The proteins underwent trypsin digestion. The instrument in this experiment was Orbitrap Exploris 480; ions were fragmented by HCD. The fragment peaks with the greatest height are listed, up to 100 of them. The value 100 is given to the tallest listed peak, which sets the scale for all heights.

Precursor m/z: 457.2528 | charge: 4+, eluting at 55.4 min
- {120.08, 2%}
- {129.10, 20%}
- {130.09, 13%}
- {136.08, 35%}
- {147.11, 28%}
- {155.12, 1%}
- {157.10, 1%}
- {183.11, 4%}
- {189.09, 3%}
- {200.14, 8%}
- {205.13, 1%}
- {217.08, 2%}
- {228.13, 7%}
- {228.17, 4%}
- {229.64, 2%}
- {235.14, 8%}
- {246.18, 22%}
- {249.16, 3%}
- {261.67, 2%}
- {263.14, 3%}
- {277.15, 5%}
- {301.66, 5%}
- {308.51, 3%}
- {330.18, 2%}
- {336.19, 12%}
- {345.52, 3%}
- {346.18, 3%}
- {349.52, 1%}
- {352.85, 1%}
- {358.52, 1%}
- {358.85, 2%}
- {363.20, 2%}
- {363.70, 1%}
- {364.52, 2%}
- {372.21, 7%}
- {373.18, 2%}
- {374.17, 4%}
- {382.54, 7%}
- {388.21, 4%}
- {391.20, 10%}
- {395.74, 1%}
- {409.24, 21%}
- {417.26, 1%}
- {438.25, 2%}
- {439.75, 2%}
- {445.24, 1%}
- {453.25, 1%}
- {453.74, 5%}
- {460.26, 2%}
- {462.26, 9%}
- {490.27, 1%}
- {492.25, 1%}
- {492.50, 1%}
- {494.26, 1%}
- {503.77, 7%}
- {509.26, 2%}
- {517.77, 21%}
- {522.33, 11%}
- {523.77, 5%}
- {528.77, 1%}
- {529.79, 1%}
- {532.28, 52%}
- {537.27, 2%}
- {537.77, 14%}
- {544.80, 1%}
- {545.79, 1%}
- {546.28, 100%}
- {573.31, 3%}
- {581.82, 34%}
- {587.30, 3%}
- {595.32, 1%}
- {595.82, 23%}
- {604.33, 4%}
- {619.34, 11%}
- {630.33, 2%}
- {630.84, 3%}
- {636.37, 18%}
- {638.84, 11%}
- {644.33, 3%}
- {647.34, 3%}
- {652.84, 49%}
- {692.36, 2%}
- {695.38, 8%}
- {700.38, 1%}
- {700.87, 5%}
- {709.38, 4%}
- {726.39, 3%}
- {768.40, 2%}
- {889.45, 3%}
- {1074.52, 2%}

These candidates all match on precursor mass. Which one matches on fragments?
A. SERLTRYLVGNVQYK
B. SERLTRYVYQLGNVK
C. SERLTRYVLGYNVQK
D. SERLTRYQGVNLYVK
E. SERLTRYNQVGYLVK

The answer is SERLTRYQGVNLYVK, option D. The b and y ion matches total 5 for A, 6 for B, 5 for C, 18 for D and 9 for E.

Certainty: confident, 99%
Peaks accounted for: b9(2+) at 546.28, b11(2+) at 652.84, Y immonium at 136.08, y1 at 147.11, b10(2+) at 595.82, y2 at 246.18, y3 at 409.24, b8(2+) at 517.77, y1-H2O at 129.10, y5 at 636.37, b9-NH3(2+) at 537.77, y1-NH3 at 130.09, y5-NH3 at 619.34, y4 at 522.33, internal NLY at 391.20, internal YV-CO at 235.14, internal NL-CO at 200.14, b6(2+) at 372.21, internal NL at 228.13, b7(2+) at 453.74, b12-NH3(2+) at 700.87, internal LY at 277.15, b12(2+) at 709.38, y2-H2O at 228.17, b11-NH3(2+) at 644.33, internal LY-CO at 249.16, b10-NH3(2+) at 587.30, a2 at 189.09, internal YV at 263.14, b6-NH3 at 726.39, b8(3+) at 345.52, b7-NH3 at 889.45, b9(3+) at 364.52, b3 at 373.18, b8-NH3(2+) at 509.26, b2 at 217.08, b9-H2O(2+) at 537.27, y4(2+) at 261.67, b9-NH3 at 1074.52, b6-H2O(2+) at 363.20, y3(2+) at 205.13, internal VNLY at 490.27, b6-NH3(2+) at 363.70, b12-H2O(2+) at 700.38, internal GV at 157.10